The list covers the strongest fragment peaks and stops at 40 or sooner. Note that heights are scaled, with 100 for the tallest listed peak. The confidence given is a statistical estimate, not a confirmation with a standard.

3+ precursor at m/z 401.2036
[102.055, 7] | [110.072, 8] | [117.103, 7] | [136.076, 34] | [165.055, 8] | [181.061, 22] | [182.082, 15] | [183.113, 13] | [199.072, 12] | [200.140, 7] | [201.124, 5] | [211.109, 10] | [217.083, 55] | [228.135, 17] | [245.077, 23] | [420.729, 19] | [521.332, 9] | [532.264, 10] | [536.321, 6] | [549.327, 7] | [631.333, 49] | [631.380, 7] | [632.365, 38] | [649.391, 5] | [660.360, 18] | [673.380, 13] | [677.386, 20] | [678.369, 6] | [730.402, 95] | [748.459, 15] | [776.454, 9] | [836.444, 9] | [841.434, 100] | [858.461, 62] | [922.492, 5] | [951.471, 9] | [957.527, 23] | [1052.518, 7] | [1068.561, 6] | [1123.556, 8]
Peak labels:
m/z 182.08: y1
m/z 532.26: y4
m/z 631.33: y5
m/z 730.40: y6
m/z 858.46: y7
m/z 957.53: y8
m/z 245.08: b2
m/z 841.43: y7-NH3
m/z 1068.56: y9-H2O
m/z 217.08: a2
m/z 200.14: int(VQ-CO)
m/z 228.14: int(VQ)
m/z 102.06: imm(E)
m/z 110.07: imm(H)
m/z 136.08: imm(Y)
Peptide: DEVQVVRGHY
Reliability: high
Not ruled out: none close
Modified residues: none
Calculated monoisotopic mass: 1200.5887 Da
Share of listed intensity explained: 64%
Bond coverage: 6 of 9
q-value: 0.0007
Precursor neutral mass: 1200.589 Da
Residues the ladder does not order: D1-E2, R7-H9

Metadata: Source species: Homo sapiens. Experimental condition: strain: HCT116; material: colon cancer cells. The workflow contained no protease digestion step. Mass spectrometer: Orbitrap Fusion Lumos.